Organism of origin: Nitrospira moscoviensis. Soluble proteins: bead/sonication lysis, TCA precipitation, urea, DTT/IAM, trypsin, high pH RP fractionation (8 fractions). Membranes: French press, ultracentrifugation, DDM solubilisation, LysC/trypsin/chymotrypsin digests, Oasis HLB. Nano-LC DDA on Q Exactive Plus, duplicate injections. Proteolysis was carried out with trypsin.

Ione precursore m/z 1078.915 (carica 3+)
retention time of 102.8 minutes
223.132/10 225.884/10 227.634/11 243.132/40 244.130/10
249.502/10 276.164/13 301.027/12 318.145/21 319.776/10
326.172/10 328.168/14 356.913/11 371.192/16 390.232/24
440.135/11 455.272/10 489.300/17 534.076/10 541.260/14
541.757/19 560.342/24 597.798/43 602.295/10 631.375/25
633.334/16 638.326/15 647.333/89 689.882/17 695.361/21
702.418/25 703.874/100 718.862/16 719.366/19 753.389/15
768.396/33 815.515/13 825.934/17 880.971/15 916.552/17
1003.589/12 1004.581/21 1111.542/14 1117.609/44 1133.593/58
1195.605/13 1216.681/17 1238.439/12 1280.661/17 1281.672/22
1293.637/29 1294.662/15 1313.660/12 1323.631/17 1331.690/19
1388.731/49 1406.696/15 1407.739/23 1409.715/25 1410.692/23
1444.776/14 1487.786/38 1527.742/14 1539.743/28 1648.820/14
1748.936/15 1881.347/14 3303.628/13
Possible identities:
1. IEPVMEQQRPDLVLVVGDVNSTLAAAVTAAK	99%
Mods: none | Elemental formula: C141H240N38O46S | Theoretical neutral mass: 3233.7330 Da | Share of listed intensity explained: 35% | Bond coverage: 17 of 30 | Measured neutral mass: 3233.723 Da
Explained peaks: {"243.132": "b2", "244.130": "internal TAA", "326.172": "internal EPV", "328.168": "internal PVM", "371.192": "internal VVGD", "390.232": "y4", "489.300": "y5", "560.342": "y6", "631.375": "y7", "702.418": "y8", "718.862": "b12²⁺", "719.366": "b12²⁺ M+1", "768.396": "b13²⁺", "916.552": "y10", "1003.589": "y11", "1111.542": "b9", "1117.609": "y12", "1216.681": "y13", "1323.631": "b11", "1331.690": "y14", "1388.731": "y15", "1487.786": "y16"}